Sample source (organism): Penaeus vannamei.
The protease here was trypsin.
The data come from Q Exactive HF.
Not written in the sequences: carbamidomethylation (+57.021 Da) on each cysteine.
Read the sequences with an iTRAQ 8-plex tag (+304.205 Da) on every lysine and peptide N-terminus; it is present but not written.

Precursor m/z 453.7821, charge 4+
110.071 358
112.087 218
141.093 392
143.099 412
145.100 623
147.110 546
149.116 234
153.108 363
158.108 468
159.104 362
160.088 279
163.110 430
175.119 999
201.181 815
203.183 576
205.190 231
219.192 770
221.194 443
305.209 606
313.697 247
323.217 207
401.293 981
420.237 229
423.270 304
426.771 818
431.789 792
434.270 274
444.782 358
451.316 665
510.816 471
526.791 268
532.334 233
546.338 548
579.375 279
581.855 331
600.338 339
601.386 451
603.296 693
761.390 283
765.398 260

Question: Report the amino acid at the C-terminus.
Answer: Lysine (K).

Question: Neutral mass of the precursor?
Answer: It comes to 1811.099 Da, via (m/z − 1.00728) × 4.

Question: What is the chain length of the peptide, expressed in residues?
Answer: 10 residues.

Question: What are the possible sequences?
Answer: DKPAAAAGAK
How sure: 0.99

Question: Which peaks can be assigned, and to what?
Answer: 451.316 (y1), 579.375 (y3), 420.237 (b1), 426.771 (b2++), 510.816 (b4++), 546.338 (b5++), 581.855 (b6++), 305.209 (tag ion)